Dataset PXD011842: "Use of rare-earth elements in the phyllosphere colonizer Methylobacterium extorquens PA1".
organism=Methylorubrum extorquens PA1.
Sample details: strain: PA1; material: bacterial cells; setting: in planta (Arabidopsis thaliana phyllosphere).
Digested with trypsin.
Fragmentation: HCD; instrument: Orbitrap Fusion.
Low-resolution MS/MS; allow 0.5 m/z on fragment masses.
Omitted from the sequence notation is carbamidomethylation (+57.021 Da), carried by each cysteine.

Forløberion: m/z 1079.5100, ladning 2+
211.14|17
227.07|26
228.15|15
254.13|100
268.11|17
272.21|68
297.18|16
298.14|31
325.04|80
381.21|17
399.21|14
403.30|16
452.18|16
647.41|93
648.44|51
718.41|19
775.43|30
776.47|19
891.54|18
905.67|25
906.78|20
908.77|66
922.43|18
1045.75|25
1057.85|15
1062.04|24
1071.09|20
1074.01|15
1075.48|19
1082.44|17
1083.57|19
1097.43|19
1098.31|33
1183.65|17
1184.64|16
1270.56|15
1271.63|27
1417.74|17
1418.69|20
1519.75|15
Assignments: 403.30 = y3 +MPR; 647.41 = y5 +PF; 718.41 = y6 +A; 775.43 = y7 +G; 922.43 = y8 +F; 1082.44 = y9 +C; 1183.65 = y10 +T; 1270.56 = y11 +S; 1417.74 = y12 +F; 908.77 = y16++; 254.13 = b3-H2O or y2-H2O; 272.21 = y2 or b3; 648.44 = y5 isotope; 776.47 = y7 isotope
Candidates, best first:
* GLTAPEATFSTCFGAPFMPR 98%
Modifications: only the fixed ones | Molecular formula: C97H144N24O28S2 | Monoisotopic mass: 2157.0023 Da | Precursor error: +1.4 ppm | Backbone bonds with an ion: 10 of 19 | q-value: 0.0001 | Species: Methylorubrum extorquens | Neutral mass: 2157.005 Da